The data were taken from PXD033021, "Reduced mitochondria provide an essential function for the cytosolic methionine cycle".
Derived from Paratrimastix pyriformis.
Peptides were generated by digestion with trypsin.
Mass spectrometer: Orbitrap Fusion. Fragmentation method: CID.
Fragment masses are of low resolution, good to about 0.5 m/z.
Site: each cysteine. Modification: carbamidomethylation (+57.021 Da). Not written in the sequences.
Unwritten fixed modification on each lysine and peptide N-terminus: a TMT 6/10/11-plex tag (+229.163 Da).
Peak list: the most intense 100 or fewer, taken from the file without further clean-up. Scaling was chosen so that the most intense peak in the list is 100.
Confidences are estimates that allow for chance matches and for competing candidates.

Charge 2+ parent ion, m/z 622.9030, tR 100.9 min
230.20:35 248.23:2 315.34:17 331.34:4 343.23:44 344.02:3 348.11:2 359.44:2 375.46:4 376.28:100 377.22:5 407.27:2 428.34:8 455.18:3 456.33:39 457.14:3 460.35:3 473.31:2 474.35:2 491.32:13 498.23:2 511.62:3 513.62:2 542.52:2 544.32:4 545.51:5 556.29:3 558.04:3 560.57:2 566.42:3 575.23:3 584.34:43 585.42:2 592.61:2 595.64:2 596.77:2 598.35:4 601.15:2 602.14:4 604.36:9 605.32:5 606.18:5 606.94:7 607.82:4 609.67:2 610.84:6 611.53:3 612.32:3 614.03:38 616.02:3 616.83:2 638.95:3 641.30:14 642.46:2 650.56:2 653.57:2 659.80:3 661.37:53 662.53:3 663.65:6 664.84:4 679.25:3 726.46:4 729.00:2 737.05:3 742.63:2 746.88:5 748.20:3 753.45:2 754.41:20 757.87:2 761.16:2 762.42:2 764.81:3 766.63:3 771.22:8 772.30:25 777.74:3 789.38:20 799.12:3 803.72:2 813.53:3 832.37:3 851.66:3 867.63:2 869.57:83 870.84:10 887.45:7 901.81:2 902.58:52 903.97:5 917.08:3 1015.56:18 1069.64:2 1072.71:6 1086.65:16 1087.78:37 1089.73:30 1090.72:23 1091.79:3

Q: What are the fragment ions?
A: 376.28 y1 +K; 491.32 y2 +D; 604.36 y3 +L; 661.37 y4 +G; 789.38 y5 +Q; 902.58 y6 +L; 343.23 b1 +L; 456.33 b2 +L; 584.34 b3 +Q; 641.30 b4 +G; 754.41 b5 +L; 869.57 b6 +D; 473.31 y2-18; 566.42 b3-18; 315.34 a1; 428.34 a2; 556.29 a3; 614.03 precursor-18^2; 377.22 y1 isotope; 457.14 b2 isotope; 585.42 b3 isotope; 605.32 y3 isotope; 642.46 b4 isotope; 662.53 y4 isotope

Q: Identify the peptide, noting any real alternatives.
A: LLQGLDK
Reliability: very strong

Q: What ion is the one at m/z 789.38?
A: m/z 789.38 is due to y5, that is, the last 5 residues (QGLDK), charge 1+.

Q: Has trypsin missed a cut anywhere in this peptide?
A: It has none.